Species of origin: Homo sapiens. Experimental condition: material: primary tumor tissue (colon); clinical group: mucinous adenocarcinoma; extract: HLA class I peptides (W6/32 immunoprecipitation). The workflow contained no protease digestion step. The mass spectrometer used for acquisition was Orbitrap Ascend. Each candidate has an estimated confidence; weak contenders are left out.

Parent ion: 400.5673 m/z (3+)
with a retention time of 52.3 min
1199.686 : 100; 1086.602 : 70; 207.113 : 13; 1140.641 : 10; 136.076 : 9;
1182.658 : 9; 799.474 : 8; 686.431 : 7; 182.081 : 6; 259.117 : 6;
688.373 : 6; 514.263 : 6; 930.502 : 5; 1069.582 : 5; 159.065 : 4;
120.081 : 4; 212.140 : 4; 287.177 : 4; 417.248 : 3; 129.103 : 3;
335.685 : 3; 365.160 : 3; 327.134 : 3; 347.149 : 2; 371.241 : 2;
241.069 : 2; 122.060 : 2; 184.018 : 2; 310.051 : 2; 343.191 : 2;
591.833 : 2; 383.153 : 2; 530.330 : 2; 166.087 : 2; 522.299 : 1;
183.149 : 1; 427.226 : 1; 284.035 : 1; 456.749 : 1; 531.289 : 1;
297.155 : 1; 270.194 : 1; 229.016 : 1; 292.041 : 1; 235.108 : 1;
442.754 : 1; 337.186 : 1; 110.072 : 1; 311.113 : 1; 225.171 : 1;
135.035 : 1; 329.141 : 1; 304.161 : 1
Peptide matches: unassigned
Neutral mass: 1198.680 Da